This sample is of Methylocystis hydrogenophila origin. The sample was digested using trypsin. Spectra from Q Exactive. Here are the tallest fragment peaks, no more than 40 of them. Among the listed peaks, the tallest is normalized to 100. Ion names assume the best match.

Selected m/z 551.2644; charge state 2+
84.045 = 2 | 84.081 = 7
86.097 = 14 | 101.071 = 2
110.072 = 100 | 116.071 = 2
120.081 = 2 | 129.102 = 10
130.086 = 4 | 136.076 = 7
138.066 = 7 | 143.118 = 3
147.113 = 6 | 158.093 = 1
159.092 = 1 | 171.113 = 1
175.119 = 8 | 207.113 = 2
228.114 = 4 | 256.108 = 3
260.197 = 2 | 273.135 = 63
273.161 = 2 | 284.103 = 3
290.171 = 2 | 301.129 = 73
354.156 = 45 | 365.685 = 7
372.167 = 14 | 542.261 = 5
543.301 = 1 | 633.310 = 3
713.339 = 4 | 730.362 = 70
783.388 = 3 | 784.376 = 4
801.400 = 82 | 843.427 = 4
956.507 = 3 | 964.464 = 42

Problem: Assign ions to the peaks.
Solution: 175.119 -> y1; 633.310 -> y6; 730.362 -> y7; 365.685 -> y7²⁺; 801.400 -> y8; 964.464 -> y9; 301.129 -> b2; 372.167 -> b3; 158.093 -> y1-NH3; 713.339 -> y7-NH3; 783.388 -> y8-H2O; 784.376 -> y8-NH3; 354.156 -> b3-H2O; 273.135 -> a2; 542.261 -> precursor-H2O²⁺; 110.072 -> imm. H; 136.076 -> imm. Y; 159.092 -> imm. W

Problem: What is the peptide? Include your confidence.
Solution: HYAPGTGGWR, firm, 99%

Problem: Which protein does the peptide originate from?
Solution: Rhodanese domain-containing protein (LMG27198_34210, A0A9W6GX12, Methylocystis echinoides), residues 97 to 106; the same sequence is also encoded elsewhere (other genes: 2).

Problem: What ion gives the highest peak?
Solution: The ion imm. H gives the peak at m/z 110.072; it corresponds to the immonium ion of histidine.

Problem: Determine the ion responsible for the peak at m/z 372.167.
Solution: m/z 372.167 is due to b3, that is, the first 3 residues (HYA), charge 1+.

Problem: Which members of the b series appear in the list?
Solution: b2 and b3.